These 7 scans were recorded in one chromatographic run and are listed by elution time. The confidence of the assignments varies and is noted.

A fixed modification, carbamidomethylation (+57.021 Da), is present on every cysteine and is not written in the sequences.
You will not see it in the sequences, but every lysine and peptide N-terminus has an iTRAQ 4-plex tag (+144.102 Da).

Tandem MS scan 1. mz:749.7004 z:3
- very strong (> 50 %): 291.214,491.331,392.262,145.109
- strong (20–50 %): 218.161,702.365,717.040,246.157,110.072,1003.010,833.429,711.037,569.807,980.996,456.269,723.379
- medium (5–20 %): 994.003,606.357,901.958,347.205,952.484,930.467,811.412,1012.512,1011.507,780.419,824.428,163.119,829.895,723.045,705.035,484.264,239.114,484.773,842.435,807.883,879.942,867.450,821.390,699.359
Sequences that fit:
  TTHGSALRTS(ph)GSSSSDVTK (0.85)
  TTHGSALRT(ph)SGSSSSDVTK (0.10)
The doubt is over which residue is modified.
From protein: Cytospin-B (Specc1, Q5SXY1)
Location: 302-320
Peak identities (top candidate): immonium H at 110.072, cleaved tag at 145.109, a1+ at 218.161, TH internal at 239.114, b1+ at 246.157, y1+ at 291.214, b2+ at 347.205, y2+ at 392.262, a3+ at 456.269, b3+ at 484.264, b8++ at 484.773, y3+ at 491.331, b10-H3PO4++ at 569.807, y4+ at 606.357, b6+ at 699.359, p-H3PO4+++ at 717.040, y6+ at 780.419, b16-H3PO4++ at 829.895, y16-H3PO4++ at 833.429, y7+ at 867.450, y17-H3PO4++ at 901.958, y18-H3PO4++ at 952.484, y9+ at 1011.507, y9+ M+1 at 1012.512

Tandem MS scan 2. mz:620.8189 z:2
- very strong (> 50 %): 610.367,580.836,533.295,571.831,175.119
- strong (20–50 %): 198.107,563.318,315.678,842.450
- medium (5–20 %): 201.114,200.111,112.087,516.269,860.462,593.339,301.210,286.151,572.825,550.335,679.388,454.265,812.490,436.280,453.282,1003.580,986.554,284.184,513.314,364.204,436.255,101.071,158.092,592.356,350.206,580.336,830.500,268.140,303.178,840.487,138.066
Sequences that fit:
  RYS(ph)PPIQR (0.99)
From protein: Serine/arginine repetitive matrix protein 1 (Srrm1, Q52KI8)
Location: 614-621
Peak identities: immonium Q at 101.071, immonium R-NH3 at 112.087, y1-NH3+ at 158.092, y1+ at 175.119, y2-NH3+ at 286.151, b1+ at 301.210, y2+ at 303.178, b4-H3PO4++ at 315.678, b5-H3PO4++ at 364.204, PPIQ internal at 436.255, a2+ at 436.280, y4+ at 513.314, b3-H3PO4+ at 533.295, p-H3PO4++ at 571.831, y5-NH3+ at 593.339, y5+ at 610.367, y6-H3PO4+ at 679.388, b6-H3PO4+ at 840.487, y7-H3PO4+ at 842.450

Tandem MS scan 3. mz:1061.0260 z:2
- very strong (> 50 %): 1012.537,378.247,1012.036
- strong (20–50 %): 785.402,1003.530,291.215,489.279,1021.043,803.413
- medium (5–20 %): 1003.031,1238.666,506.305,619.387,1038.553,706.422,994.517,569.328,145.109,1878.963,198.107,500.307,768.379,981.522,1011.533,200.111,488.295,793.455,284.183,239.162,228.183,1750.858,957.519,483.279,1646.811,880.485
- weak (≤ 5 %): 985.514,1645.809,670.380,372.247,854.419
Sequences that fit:
  RAQS(ph)TDSLGTSSSLQSK (0.60)
  RAQSTDS(ph)LGTSSSLQSK (0.20)
  RAQST(ph)DSLGTSSSLQSK (0.15)
The doubt is over which residue is modified.
From protein: Rab GTPase-binding effector protein 1 (Rabep1, O35551)
Location: 404-420
Peak identities (top candidate): cleaved tag at 145.109, y1+ at 291.215, b2+ at 372.247, y2+ at 378.247, b3-NH3+ at 483.279, y3-H2O+ at 488.295, y3-NH3+ at 489.279, b3+ at 500.307, y3+ at 506.305, b4-H3PO4+ at 569.328, y4+ at 619.387, b5-H3PO4+ at 670.380, y5+ at 706.422, b6-H3PO4+ at 785.402, y6+ at 793.455, y7+ at 880.485, b8-H3PO4+ at 985.514, p-H3PO4++ at 1012.036, p-H3PO4++ M+1 at 1012.537, y9+ at 1038.553, y11+ at 1238.666

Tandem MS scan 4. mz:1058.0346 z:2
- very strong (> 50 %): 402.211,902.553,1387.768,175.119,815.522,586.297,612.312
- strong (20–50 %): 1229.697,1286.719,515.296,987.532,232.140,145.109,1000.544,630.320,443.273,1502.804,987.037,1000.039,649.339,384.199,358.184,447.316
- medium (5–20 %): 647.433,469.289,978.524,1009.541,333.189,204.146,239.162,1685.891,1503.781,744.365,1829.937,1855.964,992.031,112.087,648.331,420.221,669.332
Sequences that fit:
  STS(ph)IDTGPTESPASLKR (0.80)
  STSIDT(ph)GPTESPASLKR (0.15)
The doubt is over which residue is modified.
From protein: Intersectin-1 (Itsn1, Q9Z0R4)
Location: 969-985
Peak identities (top candidate): immonium R-NH3 at 112.087, cleaved tag at 145.109, y1+ at 175.119, a1+ at 204.146, b1+ at 232.140, b2+ at 333.189, b3-H3PO4+ at 402.211, y2+ at 447.316, b4-H3PO4+ at 515.296, b5-H3PO4+ at 630.320, y4+ at 647.433, y6+ at 815.522, y7+ at 902.553, y10+ at 1229.697, y11+ at 1286.719, y12+ at 1387.768, y13+ at 1502.804

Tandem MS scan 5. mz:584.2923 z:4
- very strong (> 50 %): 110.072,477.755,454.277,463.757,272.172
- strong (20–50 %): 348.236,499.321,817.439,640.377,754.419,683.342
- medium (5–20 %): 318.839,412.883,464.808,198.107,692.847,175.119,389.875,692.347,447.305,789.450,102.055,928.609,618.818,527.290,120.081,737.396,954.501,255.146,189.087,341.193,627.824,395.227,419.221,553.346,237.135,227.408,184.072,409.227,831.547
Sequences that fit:
  RPGQSFHVNSEVNSVLS(ph)PR (0.99)
From protein: Pumilio homolog 1 (Pum1, Q80U78)
Location: 193-211
Peak identities: immonium E at 102.055, immonium H at 110.072, immonium F at 120.081, y1+ at 175.119, HV internal at 237.135, y2-NH3+ at 255.146, y2+ at 272.172, b7+++ at 318.839, y3-H3PO4+ at 341.193, b9+++ at 389.875, b6++ at 409.227, y4-H3PO4+ at 454.277, b7++ at 477.755, b8++ at 527.290, y5-H3PO4+ at 553.346, b10-H2O++ at 618.818, b10++ at 627.824, y6-H3PO4+ at 640.377, b11-H2O++ at 683.342, b11++ at 692.347, b11++ M+1 at 692.847, y7-H3PO4+ at 754.419, a6+ at 789.450, b6+ at 817.439, b7+ at 954.501

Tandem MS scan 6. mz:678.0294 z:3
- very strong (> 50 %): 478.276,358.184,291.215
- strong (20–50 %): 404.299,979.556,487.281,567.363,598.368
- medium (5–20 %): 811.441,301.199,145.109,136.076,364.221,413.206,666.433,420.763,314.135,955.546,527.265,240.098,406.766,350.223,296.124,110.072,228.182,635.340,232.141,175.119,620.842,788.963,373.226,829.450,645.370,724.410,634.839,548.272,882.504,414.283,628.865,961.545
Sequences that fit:
  SGS(ph)PKLDPSEVYLK (0.95)
From protein: Membrane-associated guanylate kinase, WW and PDZ domain-containing protein 3 (Magi3, Q9EQJ9)
Location: 700-713
Peak identities: immonium Y at 136.076, cleaved tag at 145.109, b1+ at 232.141, y1+ at 291.215, PSE-H2O internal at 296.124, PSE internal at 314.135, b3-H3PO4+ at 358.184, b5-H3PO4++ at 364.221, y2+ at 404.299, b5++ at 413.206, b6-H3PO4++ at 420.763, b7-H3PO4++ at 478.276, b7++ at 527.265, y3+ at 567.363, PKLD internal at 598.368, b10-H3PO4++ at 634.839, b10-H3PO4++ M+1 at 635.340, p-H3PO4+++ at 645.370, y4+ at 666.433, y11++ at 788.963, y6+ at 882.504, b7-H3PO4+ at 955.546, y7-H2O+ at 961.545, y7+ at 979.556

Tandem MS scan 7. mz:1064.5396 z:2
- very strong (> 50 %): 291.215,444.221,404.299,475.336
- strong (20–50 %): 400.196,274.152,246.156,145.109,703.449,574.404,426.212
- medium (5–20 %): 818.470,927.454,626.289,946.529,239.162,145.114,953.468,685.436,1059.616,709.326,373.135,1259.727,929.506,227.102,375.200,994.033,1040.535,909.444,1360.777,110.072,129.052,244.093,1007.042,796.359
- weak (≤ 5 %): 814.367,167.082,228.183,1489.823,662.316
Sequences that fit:
  ETS(ph)PETSLIQDEVALK (0.99)
From protein: Microtubule-associated protein 2 (Map2, P20357)
Location: 1159-1174
Peak identities: cleaved tag at 145.109, PE internal at 227.102, QD internal at 244.093, a1+ at 246.156, b1+ at 274.152, y1+ at 291.215, QDE internal at 373.135, b2+ at 375.200, y2+ at 404.299, b3-H3PO4+ at 444.221, y3+ at 475.336, y4+ at 574.404, y5-H2O+ at 685.436, y5+ at 703.449, y6+ at 818.470, y7-NH3+ at 929.506, y7+ at 946.529, y8+ at 1059.616, y10+ at 1259.727, y11+ at 1360.777, y12+ at 1489.823

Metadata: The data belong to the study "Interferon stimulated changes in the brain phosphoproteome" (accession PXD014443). Origin (species): Mus musculus. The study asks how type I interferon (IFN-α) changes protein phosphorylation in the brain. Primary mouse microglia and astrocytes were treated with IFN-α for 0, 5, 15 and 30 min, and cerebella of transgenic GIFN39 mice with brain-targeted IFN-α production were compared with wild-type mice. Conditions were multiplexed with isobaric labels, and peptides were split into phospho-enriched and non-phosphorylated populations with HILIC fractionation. Conditions of this sample: material: primary astrocytes; extract: singly phosphorylated peptides; fraction: 2. Enzymatic digestion was performed using trypsin. Instrument for these spectra: Q Exactive.